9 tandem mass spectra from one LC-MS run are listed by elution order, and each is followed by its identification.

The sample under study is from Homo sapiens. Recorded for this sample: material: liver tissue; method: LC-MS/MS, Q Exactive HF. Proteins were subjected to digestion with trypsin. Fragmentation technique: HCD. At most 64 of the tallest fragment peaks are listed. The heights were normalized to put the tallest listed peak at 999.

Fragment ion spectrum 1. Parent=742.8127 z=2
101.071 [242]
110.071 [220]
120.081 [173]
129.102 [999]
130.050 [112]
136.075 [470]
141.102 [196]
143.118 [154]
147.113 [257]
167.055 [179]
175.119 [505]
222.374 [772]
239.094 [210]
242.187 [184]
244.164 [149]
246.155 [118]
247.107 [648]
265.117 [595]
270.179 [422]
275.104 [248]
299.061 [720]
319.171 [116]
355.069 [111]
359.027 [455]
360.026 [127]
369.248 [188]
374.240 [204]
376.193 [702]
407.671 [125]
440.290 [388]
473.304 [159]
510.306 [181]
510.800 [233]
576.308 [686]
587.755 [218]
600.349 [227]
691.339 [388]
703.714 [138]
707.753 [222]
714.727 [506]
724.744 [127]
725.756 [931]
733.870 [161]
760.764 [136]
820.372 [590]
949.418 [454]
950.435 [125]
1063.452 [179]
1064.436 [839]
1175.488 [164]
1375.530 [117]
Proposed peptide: EYQN(deam)EEDSLGGSR (fairly high); else EYQ(deam)NEEDSLGGSR (very low)
Measured neutral mass: 1483.611 Da
Peak identities (first sequence): 101.07 immonium Q, 136.08 immonium Y, 175.12 y1, 265.12 a2, 275.10 b2-H2O, 319.17 y3, 376.19 y4, 576.31 y6, 587.76 y11-H2O 2+, 691.34 y7, 820.37 y8, 949.42 y9, 1064.44 y10, 1175.49 y11-NH3

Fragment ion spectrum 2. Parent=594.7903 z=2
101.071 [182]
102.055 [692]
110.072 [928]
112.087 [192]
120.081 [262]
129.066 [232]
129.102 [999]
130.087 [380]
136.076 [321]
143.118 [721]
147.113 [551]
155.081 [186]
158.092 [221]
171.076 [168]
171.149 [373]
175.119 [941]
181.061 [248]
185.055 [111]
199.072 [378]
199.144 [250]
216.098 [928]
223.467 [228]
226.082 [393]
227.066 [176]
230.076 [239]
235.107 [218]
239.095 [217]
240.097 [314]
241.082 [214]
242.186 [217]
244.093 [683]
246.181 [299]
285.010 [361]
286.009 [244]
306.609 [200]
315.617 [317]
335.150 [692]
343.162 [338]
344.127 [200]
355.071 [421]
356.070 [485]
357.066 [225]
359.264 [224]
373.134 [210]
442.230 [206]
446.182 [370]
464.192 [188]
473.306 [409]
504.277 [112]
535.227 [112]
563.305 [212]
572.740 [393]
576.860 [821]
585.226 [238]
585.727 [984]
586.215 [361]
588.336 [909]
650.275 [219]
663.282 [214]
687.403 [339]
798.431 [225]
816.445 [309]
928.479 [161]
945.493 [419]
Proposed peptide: NEEEVN(deam)NLVK (fairly high); else NEEEVNN(deam)LVK (very low)
Measured neutral mass: 1187.566 Da
Peak identities (first sequence): 102.06 immonium E, 129.10 y1-H2O, 130.09 y1-NH3, 147.11 y1, 216.10 a2, 226.08 b2-H2O, 227.07 b2-NH3, 244.09 b2, 246.18 y2, 343.16 int(N(deam)NL), 359.26 y3, 373.13 b3, 442.23 int(VN(deam)NL), 473.31 y4, 588.34 y5, 687.40 y6, 798.43 y7-H2O, 816.45 y7, 945.49 y8

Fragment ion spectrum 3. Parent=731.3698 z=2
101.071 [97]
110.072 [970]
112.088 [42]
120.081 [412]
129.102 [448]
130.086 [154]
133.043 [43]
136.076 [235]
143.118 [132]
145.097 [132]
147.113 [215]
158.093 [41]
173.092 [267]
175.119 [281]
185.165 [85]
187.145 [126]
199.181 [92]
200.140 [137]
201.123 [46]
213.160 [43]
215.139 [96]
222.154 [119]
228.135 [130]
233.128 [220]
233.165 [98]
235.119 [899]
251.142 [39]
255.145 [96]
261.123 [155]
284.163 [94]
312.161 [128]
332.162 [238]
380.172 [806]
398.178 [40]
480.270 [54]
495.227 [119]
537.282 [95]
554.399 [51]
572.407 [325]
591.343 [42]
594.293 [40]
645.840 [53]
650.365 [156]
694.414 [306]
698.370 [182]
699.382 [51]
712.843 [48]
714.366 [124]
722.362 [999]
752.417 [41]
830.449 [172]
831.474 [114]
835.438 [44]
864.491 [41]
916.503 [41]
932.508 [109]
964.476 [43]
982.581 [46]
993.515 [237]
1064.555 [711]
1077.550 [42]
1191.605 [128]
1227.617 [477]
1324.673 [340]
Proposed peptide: HPYAYVPFSAGPR (high)
Measured neutral mass: 1460.725 Da
Peak identities: 110.07 immonium H, 112.09 immonium R-NH3, 120.08 immonium F, 136.08 immonium Y, 158.09 y1-NH3, 175.12 y1, 233.13 int(PY-CO), 235.12 b2, 255.15 y2-NH3, 261.12 int(PY), 332.16 int(PYA), 380.17 b3-H2O, 398.18 b3, 495.23 int(PYAY), 594.29 int(PYAYV), 722.36 p-H2O 2+, 830.45 y8, 993.52 y9, 1064.56 y10, 1227.62 y11, 1324.67 y12

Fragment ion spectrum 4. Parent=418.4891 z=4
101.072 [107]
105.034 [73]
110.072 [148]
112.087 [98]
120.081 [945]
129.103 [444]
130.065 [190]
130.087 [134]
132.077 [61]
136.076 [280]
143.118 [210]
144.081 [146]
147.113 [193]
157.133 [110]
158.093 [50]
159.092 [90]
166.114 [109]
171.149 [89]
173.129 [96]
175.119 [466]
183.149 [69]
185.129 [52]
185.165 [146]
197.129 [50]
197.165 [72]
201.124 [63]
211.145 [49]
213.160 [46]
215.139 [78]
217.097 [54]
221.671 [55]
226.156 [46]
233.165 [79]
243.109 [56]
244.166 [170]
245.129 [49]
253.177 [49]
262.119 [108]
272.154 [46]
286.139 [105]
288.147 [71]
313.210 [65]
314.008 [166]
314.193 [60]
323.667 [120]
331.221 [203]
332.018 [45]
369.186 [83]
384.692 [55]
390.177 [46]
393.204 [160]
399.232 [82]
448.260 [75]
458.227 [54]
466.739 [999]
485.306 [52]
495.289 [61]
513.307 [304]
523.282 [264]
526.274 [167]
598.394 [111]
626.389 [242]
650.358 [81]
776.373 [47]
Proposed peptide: KVLGDLIFNQPDRR (high)
Measured neutral mass: 1669.927 Da
Peak identities: 101.07 immonium Q, 112.09 immonium R-NH3, 120.08 immonium F, 158.09 y1-NH3, 166.11 y2 2+, 175.12 y1, 185.17 int(VL-CO), 211.15 b2-NH3, 213.16 int(VL), 243.11 int(NQ), 262.12 int(FN), 272.15 y4 2+, 286.14 int(LGD), 313.21 y2-H2O, 314.19 y2-NH3, 331.22 y2, 369.19 int(PDR), 384.69 y6-NH3 2+, 390.18 int(FNQ), 393.20 y6 2+, 458.23 y7-NH3 2+, 466.74 y7 2+, 485.31 a5, 495.29 b5-H2O, 513.31 b5, 523.28 y8 2+, 526.27 y4-NH3, 598.39 a6, 626.39 b6

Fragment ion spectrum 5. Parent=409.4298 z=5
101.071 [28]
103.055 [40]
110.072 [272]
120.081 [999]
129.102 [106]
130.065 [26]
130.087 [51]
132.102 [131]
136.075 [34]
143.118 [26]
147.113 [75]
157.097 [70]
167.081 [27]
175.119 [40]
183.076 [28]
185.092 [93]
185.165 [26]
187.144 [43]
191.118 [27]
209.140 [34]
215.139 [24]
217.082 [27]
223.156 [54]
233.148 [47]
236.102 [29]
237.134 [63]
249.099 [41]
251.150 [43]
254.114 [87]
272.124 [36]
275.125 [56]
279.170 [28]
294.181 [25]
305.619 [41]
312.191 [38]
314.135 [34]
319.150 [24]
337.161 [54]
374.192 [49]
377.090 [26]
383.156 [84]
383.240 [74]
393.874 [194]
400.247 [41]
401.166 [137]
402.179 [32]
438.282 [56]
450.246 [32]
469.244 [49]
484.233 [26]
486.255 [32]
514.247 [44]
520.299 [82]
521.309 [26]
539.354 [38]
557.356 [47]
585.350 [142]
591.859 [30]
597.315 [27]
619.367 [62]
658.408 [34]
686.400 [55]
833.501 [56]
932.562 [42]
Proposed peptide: SPSELFAQHIVTIVHHVK selected as M+1 (fairly high)
Measured neutral mass: 2042.113 Da (M+1 peak)
Peak identities: 101.07 immonium Q, 110.07 immonium H, 120.08 immonium F, 129.10 y1-H2O, 130.09 y1-NH3, 147.11 y1, 157.10 a2, 167.08 b2-H2O, 185.09 b2, 187.14 int(TI-CO), 209.14 int(VH-CO), 215.14 int(TI), 217.08 int(SE), 223.16 int(HI-CO), 237.13 int(VH), 251.15 int(HI), 254.11 b3-H2O, 272.12 b3, 275.13 int(HH), 314.14 int(PSE), 337.16 int(AQH), 374.19 int(VHH), 383.16 b4-H2O, 383.24 y3, 401.17 b4, 450.25 int(AQHI), 484.23 int(FAQH), 486.26 a5, 514.25 b5, 520.30 y4, 591.86 y10 2+, 619.37 y5, 833.50 y7, 932.56 y8

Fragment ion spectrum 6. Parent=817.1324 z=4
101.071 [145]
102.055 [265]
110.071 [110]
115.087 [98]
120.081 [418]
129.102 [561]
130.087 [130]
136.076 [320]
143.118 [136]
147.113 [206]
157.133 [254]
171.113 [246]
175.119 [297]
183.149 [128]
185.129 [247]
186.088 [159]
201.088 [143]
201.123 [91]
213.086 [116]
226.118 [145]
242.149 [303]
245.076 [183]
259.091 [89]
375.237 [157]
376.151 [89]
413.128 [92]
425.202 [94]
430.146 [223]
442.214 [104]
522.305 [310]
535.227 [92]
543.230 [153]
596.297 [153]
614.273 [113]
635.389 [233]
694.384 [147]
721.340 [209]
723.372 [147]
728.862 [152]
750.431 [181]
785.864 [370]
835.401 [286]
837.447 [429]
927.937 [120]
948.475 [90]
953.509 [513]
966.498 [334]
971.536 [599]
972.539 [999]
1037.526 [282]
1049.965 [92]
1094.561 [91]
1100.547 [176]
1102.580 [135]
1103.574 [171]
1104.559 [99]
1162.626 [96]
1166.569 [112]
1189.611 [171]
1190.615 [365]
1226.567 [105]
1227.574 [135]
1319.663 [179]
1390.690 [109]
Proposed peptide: KALVLDC(cam)HYPEDEVGQEDEAESDIFSIR selected as M+1 (fairly high)
Measured neutral mass: 3264.500 Da (M+1 peak)
Peak identities: 101.07 immonium Q, 102.06 immonium E, 110.07 immonium H, 120.08 immonium F, 136.08 immonium Y, 175.12 y1, 375.24 y3, 522.31 y4, 635.39 y5, 721.34 b12 2+, 785.86 b13 2+, 835.40 b14 2+, 837.45 y7, 927.94 b16 2+, 948.48 y8-H2O, 966.50 y8, 1037.53 y9, 1049.97 b18 2+, 1100.55 b9, 1166.57 y10

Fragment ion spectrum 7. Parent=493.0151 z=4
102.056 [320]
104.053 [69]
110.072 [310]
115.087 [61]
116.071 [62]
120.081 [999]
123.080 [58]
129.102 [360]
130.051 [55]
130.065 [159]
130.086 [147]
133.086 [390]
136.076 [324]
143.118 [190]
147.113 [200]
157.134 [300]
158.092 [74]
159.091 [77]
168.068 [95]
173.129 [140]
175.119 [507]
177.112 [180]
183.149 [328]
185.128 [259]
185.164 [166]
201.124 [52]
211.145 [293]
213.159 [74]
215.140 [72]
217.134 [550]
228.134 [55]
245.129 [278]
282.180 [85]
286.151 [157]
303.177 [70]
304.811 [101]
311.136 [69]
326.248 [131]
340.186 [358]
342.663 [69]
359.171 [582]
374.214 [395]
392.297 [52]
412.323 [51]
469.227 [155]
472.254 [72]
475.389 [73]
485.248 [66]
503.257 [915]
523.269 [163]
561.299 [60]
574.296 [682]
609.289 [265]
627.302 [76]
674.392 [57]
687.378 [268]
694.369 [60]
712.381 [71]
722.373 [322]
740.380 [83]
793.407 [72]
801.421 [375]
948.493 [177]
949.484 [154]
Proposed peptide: IAPLEEGTLPFNLAEAQR (high)
Measured neutral mass: 1968.031 Da
Peak identities: 102.06 immonium E, 120.08 immonium F, 157.13 a2, 158.09 y1-NH3, 175.12 y1, 183.15 int(PL-CO), 185.13 b2, 211.15 int(PL), 215.14 int(TL), 217.13 int(PF-CO), 228.13 int(NL), 245.13 int(PF), 282.18 b3, 286.15 y2-NH3, 303.18 y2, 340.19 int(PLE), 359.17 int(PFN), 374.21 y3, 469.23 int(PLEE), 472.25 int(LPFN), 485.25 y4-H2O, 503.26 y4, 523.27 y9 2+, 574.30 y5, 627.30 int(PLEEGT), 687.38 y6, 793.41 b8-H2O, 801.42 y7, 948.49 y8

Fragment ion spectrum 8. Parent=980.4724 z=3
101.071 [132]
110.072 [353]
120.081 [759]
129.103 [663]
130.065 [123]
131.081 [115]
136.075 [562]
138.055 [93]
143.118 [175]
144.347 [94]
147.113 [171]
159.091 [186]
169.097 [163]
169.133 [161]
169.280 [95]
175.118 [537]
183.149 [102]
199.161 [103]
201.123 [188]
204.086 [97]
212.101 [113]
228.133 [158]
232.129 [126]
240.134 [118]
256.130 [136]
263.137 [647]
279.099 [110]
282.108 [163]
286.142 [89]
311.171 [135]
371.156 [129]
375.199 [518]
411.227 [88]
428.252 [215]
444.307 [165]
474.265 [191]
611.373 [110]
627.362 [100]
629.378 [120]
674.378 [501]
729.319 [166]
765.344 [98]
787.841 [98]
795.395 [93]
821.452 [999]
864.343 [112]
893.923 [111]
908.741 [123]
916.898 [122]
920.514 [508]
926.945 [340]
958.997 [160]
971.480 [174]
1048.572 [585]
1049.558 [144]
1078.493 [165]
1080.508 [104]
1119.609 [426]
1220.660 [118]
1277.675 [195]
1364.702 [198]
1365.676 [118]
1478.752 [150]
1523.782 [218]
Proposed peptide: DSPASTSSDNLGSLQNSGTAQVFSLVAER selected as M+1 (fairly high)
Measured neutral mass: 2938.395 Da (M+1 peak)
Peak identities: 101.07 immonium Q, 120.08 immonium F, 169.10 int(PA), 175.12 y1, 201.12 int(SL), 228.13 int(NL), 256.13 int(SPA), 282.11 b3-H2O, 371.16 b4, 375.20 y3, 411.23 y7 2+, 474.27 y4, 674.38 y6, 795.40 y15-NH3 2+, 821.45 y7, 920.51 y8, 1048.57 y9, 1119.61 y10, 1220.66 y11, 1277.68 y12, 1364.70 y13, 1478.75 y14

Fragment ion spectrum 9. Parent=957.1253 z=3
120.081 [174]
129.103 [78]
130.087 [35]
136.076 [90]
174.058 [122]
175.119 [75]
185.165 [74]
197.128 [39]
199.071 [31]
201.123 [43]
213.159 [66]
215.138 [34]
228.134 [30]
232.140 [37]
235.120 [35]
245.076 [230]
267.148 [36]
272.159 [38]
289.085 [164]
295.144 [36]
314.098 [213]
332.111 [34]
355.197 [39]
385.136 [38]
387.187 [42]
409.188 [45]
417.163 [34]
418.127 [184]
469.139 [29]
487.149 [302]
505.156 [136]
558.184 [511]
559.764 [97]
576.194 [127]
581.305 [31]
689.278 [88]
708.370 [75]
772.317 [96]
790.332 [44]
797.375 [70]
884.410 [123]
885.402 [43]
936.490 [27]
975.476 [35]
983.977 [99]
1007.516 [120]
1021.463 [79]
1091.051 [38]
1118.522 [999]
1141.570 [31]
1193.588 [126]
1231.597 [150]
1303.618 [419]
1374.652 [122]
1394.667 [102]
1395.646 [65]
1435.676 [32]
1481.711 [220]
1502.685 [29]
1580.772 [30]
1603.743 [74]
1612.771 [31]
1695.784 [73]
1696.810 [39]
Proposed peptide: (ac)-MDESALTLGTIDVSYLPHSSEYSVGR (high)
Measured neutral mass: 2868.354 Da
Peak identities: 136.08 immonium Y, 174.06 b1, 175.12 y1, 197.13 int(LT-H2O), 215.14 int(LT), 232.14 y2, 235.12 int(PH), 245.08 int(DE), 272.16 int(SAL), 289.09 b2, 314.10 int(DES-H2O), 332.11 int(DES), 387.19 int(GTID), 418.13 b3, 487.15 b4-H2O, 505.16 b4, 558.18 b5-H2O, 559.76 y10 2+, 576.19 b5, 581.31 y5, 689.28 b6, 772.32 b7-H2O, 790.33 b7, 797.38 y7, 884.41 y8, 885.40 b8-H2O, 975.48 y18-NH3 2+, 983.98 y18 2+, 1021.46 y9, 1091.05 y20 2+, 1118.52 y10, 1231.60 y11, 1394.67 y12, 1481.71 y13, 1580.77 y14, 1695.78 y15